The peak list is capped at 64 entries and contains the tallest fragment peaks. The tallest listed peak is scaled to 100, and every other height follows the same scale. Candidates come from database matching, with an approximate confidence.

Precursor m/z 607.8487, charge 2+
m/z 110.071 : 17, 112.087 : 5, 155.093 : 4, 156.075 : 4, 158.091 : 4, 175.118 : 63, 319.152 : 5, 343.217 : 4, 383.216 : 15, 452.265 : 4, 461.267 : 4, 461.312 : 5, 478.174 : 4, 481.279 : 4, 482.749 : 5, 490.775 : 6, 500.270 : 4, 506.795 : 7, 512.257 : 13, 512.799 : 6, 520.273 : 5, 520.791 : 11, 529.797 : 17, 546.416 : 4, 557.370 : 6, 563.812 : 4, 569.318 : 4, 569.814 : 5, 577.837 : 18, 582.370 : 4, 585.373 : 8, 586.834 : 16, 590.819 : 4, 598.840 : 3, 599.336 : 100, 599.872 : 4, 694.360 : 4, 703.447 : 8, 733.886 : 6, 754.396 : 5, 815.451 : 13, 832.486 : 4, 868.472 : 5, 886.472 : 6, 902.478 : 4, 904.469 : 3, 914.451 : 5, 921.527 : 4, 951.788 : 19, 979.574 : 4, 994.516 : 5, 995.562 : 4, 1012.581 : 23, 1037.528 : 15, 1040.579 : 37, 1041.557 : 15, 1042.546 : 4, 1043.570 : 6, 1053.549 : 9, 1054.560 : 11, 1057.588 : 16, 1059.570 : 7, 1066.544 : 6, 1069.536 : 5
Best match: [+304.2071]-RLEEAHR [likely, 75%]; else something unlisted [long shot, 25%]
Observed mass: 1213.683 Da
Ion assignments:
m/z 110.071 : 17 "H immonium", 112.087 : 5 "R-NH3 immonium", 155.093 : 4 "unknown", 156.075 : 4 "unknown", 158.091 : 4 "y1-NH3", 175.118 : 63 "y1", 319.152 : 5 "unknown", 343.217 : 4 "unknown", 383.216 : 15 "y3", 452.265 : 4 "b5++", 461.267 : 4 "unknown", 461.312 : 5 "b1", 478.174 : 4 "unknown", 481.279 : 4 "unknown", 482.749 : 5 "unknown", 490.775 : 6 "unknown", 500.270 : 4 "unknown", 506.795 : 7 "unknown", 512.257 : 13 "y4", 512.799 : 6 "unknown", 520.273 : 5 "unknown", 520.791 : 11 "b6++", 529.797 : 17 "unknown", 546.416 : 4 "unknown", 557.370 : 6 "b2-NH3", 563.812 : 4 "unknown", 569.318 : 4 "unknown", 569.814 : 5 "unknown", 577.837 : 18 "unknown", 582.370 : 4 "unknown", 585.373 : 8 "unknown", 586.834 : 16 "unknown", 590.819 : 4 "unknown", 598.840 : 3 "parent-H2O++", 599.336 : 100 "parent-NH3++", 599.872 : 4 "unknown", 694.360 : 4 "unknown", 703.447 : 8 "b3", 733.886 : 6 "unknown", 754.396 : 5 "y6", 815.451 : 13 "b4-NH3", 832.486 : 4 "b4", 868.472 : 5 "unknown", 886.472 : 6 "unknown", 902.478 : 4 "unknown", 904.469 : 3 "unknown", 914.451 : 5 "unknown", 921.527 : 4 "unknown", 951.788 : 19 "unknown", 979.574 : 4 "unknown", 994.516 : 5 "unknown", 995.562 : 4 "unknown", 1012.581 : 23 "a6", 1037.528 : 15 "unknown", 1040.579 : 37 "b6", 1041.557 : 15 "unknown", 1042.546 : 4 "unknown", 1043.570 : 6 "unknown", 1053.549 : 9 "unknown", 1054.560 : 11 "unknown", 1057.588 : 16 "unknown", 1059.570 : 7 "unknown", 1066.544 : 6 "unknown", 1069.536 : 5 "unknown"

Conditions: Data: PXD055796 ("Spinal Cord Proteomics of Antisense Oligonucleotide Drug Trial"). The sample was taken from Homo sapiens. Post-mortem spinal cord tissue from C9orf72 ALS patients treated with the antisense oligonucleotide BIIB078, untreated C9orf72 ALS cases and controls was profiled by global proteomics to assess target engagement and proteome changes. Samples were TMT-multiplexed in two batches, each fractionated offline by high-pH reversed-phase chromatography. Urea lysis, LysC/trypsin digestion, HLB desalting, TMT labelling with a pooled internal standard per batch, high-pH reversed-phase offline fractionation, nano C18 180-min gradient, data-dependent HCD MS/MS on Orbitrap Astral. Protease for the digest: trypsin. Spectra from Orbitrap Astral, fragmentation method HCD.